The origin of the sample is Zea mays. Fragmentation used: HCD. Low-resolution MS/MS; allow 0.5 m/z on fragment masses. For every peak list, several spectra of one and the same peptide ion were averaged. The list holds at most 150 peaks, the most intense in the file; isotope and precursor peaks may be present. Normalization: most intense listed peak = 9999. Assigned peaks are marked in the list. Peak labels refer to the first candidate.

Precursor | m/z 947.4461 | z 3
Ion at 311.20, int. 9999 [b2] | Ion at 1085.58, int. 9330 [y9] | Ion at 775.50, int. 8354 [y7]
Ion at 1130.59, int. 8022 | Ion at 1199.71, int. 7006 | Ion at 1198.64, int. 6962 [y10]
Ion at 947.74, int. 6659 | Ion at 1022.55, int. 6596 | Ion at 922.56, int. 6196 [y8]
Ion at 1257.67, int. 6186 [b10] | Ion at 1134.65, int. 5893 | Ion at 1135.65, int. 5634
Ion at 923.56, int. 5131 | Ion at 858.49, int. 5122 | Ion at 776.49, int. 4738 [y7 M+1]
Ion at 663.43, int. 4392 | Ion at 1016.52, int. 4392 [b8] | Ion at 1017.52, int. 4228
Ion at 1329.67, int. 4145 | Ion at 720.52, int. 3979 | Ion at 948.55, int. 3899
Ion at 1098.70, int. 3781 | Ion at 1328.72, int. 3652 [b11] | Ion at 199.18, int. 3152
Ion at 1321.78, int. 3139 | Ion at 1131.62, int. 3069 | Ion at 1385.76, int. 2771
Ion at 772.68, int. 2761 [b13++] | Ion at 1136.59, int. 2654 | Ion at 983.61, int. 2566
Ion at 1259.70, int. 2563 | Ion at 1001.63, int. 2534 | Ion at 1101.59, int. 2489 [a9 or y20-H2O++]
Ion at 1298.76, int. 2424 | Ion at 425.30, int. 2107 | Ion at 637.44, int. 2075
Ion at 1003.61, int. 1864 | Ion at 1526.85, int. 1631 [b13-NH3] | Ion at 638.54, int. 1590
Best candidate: YFYFHNSGLQAQSVLYM[Oxidation]LDDLDGK
Confidence in the match: fairly confident
Alternative assignments: -
Elemental formula: C130H186N30O40S | Monoisotopic mass: 2839.3163 Da | Matched intensity: 38% | Cleavages seen: 9 of 23